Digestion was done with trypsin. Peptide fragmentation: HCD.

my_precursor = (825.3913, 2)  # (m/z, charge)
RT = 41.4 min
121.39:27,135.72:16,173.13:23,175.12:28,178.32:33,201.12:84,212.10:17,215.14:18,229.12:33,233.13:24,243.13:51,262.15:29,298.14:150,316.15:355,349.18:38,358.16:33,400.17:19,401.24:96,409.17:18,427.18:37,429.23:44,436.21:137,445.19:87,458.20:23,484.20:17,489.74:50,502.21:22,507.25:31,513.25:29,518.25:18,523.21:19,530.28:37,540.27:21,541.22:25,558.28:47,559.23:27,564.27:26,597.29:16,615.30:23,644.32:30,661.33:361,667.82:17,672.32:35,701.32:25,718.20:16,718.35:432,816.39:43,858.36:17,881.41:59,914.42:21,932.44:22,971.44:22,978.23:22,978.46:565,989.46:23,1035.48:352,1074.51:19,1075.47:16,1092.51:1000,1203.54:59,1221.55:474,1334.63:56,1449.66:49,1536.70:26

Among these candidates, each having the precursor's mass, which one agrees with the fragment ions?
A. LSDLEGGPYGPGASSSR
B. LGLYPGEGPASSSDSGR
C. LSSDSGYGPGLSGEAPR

Which one? A, LSDLEGGPYGPGASSSR. b and y ions matched to peaks: 27 for A, 3 for B and 4 for C.

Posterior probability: 99%
Matched peaks: 173.13 is a2 | 175.12 is y1 | 201.12 is b2 | 212.10 is internal GGP | 215.14 is internal LE-CO | 229.12 is internal DL | 243.13 is internal LE | 262.15 is y2 | 298.14 is b3-H2O | 316.15 is b3 | 349.18 is y3 | 358.16 is internal DLE | 401.24 is a4 | 429.23 is b4 | 436.21 is y4 | 445.19 is internal SDLE | 489.74 is y10 2+ | 507.25 is y5 | 518.25 is y11 2+ | 530.28 is a5 | 540.27 is b5-H2O | 558.28 is b5 | 564.27 is y6 | 597.29 is b6-H2O | 615.30 is b6 | 661.33 is y7 | 667.82 is y14 2+ | 672.32 is b7 | 701.32 is y8-NH3 | 718.35 is y8 | 816.39 is precursor-H2O 2+ | 881.41 is y9 | 914.42 is b9-H2O | 932.44 is b9 | 971.44 is b10-H2O | 978.46 is y10 | 989.46 is b10 | 1035.48 is y11 | 1075.47 is y12-NH3 | 1092.51 is y12 | 1203.54 is y13-H2O | 1221.55 is y13 | 1334.63 is y14 | 1449.66 is y15 | 1536.70 is y16